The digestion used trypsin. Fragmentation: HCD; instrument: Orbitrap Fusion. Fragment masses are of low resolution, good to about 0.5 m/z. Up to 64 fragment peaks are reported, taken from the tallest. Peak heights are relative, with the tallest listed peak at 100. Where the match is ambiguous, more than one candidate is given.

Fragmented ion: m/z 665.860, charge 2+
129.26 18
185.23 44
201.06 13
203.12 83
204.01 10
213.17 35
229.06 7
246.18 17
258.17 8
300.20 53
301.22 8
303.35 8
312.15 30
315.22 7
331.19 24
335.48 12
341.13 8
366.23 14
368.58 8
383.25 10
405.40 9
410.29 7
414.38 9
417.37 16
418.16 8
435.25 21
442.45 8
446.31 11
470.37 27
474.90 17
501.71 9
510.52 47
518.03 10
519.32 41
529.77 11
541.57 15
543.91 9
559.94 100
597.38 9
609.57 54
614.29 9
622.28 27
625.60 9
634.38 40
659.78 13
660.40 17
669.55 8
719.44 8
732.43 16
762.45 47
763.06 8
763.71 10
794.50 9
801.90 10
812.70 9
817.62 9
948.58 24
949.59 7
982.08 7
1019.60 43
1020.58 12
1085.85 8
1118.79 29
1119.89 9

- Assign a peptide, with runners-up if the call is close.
  * IVVAWKDGSEAR: 99%

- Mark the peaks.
  185.23 = a2, 213.17 = b2, 229.06 = y2-NH3, 246.18 = y2, 312.15 = b3, 383.25 = b4, 474.90 = y8++, 510.52 = y9++, 519.32 = y5, 559.94 = y10++, 609.57 = y11++, 634.38 = y6, 669.55 = a6, 762.45 = y7, 794.50 = b7-H2O, 948.58 = y8, 949.59 = y8 isotope, 1019.60 = y9, 1020.58 = y9 isotope

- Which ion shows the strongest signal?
  The peak at m/z 559.94 is assigned to y10++, which represents the last 10 residues (VAWKDGSEAR), charge 2+.